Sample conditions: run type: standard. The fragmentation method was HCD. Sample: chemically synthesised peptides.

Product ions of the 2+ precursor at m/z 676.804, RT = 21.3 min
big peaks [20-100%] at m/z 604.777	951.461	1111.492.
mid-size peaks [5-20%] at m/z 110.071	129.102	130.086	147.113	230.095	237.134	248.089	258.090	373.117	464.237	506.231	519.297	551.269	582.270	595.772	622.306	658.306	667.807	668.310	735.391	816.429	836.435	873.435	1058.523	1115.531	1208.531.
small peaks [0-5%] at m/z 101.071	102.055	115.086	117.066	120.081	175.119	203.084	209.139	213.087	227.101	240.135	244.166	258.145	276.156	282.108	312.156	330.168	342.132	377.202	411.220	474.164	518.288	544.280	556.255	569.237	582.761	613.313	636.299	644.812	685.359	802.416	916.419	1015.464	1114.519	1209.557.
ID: GSPC(+57.02)DTLASSTEK, 99%
PTMs: carbamidomethylation on C4
Chemical formula: C53H89N15O24S
Share of listed intensity explained: 67%
Bond coverage: 11 of 12
Residues whose order the peaks leave open: G1-S2
Assignments: 147.113: y1; 276.156: y2; 377.202: y3; 464.237: y4; 551.269: y5; 622.306: y6; 735.391: y7; 836.435: y8; 951.461: y9; 1111.492: y10; 556.255: y10++; 1208.531: y11; 604.777: y11++; 129.102: y1-H2O; 130.086: y1-NH3; 258.145: y2-H2O; 595.772: y11-H2O++; 117.066: a2; 667.807: p-H2O++; 230.095: int. PC(+57.02)-CO; 258.090: int. PC(+57.02); 312.156: int. DTL-H2O; 330.168: int. DTL; 373.117: int. PC(+57.02)D; 474.164: int. PC(+57.02)DT; 102.055: imm E; 668.310: p-H2O++ isotope